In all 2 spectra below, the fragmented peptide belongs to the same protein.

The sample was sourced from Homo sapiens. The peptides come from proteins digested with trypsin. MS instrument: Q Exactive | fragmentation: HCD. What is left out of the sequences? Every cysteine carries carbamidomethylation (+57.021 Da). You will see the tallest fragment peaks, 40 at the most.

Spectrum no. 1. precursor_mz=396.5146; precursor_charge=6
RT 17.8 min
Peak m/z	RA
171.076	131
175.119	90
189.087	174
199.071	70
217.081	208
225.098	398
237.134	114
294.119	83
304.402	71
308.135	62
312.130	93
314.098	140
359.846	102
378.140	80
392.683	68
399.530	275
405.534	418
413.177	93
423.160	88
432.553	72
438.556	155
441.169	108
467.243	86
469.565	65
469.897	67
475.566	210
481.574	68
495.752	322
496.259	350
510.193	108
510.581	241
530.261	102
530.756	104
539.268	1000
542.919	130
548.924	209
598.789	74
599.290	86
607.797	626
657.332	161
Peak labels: y1+ +R 175.119, y4+ +PHS 496.259, y8++ 467.243, y9++ +G 495.752, y10++ +S 539.268, y10+++ 359.846, y11++ +H 607.797, y11+++ 405.534, y12++ +V 657.332, y12+++ 438.556, y13+++ +E 481.574, y14+++ +S 510.581, y15+++ +D 548.924, b2+ +TS 189.087, b4+ +HS 413.177, y10-H2O++ 530.261, y10-NH3++ 530.756, y11-H2O++ 598.789, y11-NH3++ 599.290, b2-H2O+ 171.076, b3-H2O+ 308.135, int SE-H2O 199.071, int SE 217.081, int SH 225.098, int VH 237.134, int SHS-H2O 294.119, int SHS 312.130, int SHSE 441.169
ID: TSHSESTDSEVHSGGSHRPHSR, probability 99%

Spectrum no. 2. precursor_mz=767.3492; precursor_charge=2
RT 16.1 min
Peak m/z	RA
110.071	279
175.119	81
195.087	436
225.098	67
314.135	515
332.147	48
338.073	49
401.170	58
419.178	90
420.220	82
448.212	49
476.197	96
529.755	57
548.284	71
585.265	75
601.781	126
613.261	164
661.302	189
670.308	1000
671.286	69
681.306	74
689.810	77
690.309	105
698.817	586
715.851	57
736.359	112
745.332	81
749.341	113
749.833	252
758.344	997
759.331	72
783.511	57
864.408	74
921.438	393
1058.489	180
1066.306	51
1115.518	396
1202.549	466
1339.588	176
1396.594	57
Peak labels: y1+ +R 175.119, y4+ +TGS 420.220, y5+ +Q 548.284, y7+ +ST 736.359, y8+ +Q 864.408, y9+ +G 921.438, y10+ +H 1058.489, y10++ 529.755, y11+ +G 1115.518, y12+ +S 1202.549, y12++ 601.781, y13++ +H 670.308, y14++ +G 698.817, b2+ +HG 195.087, b3+ +H 332.147, b4+ +S 419.178, b5+ +G 476.197, b6+ +H 613.261, y13-H2O++ 661.302, y14-H2O++ 689.810, y14-NH3++ 690.309, b3-H2O+ 314.135, b4-H2O+ 401.170, b14-H2O++ 671.286, a6+ 585.265, precursor-H2O++ 758.344, int HS 225.098, Imm-H 110.071
ID: HGHSGHGQSTQTGSR, probability 99%

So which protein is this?
Filaggrin-2 (FLG2, Q5D862).